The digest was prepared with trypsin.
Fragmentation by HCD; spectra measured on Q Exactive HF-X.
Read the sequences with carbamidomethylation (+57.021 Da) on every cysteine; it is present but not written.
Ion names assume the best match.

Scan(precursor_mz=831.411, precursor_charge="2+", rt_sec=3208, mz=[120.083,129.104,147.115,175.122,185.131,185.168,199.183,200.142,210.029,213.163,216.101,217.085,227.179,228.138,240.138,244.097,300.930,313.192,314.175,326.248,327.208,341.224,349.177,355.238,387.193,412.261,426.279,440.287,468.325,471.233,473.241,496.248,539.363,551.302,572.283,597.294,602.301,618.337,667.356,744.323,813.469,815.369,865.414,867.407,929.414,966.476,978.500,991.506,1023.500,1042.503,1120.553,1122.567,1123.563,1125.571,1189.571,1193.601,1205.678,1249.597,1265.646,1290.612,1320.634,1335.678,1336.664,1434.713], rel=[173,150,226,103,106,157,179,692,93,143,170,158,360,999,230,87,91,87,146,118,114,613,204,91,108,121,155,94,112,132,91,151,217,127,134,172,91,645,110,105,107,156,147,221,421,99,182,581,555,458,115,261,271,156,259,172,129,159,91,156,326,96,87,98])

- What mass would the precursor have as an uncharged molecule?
  Neutral mass = 2 × (m/z − 1.00728) = 1660.807 Da.

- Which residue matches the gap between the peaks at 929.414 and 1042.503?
  They sit 113.089 apart, and that matches leucine or isoleucine (L/I) (residue mass 113.084).

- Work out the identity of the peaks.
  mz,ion
120.083,immonium F
129.104,y1-H2O
147.115,y1
240.138,b3-H2O
349.177,y3
473.241,b5
496.248,y4
597.294,y5
602.301,b6-H2O
815.369,y7
865.414,y8-CH4SO
929.414,y8
978.500,y9-CH4SO
1042.503,y9
1125.571,y10-CH4SO
1189.571,y10
1290.612,y11
1336.664,b13-CH4SO

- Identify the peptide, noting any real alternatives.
  GSLNTFLNAM[Oxidation]TFSDK (99%)
Likely also present: LLVAAAVGVSNDTFQR/2 at m/z 830.96, with y1 175.122, b2 227.179, b3 326.248, b5 468.325, b6 539.363, y4 551.302, y7 867.407, y8 966.476, y9 1023.500, y10 1122.567, y11 1193.601, y13 1335.678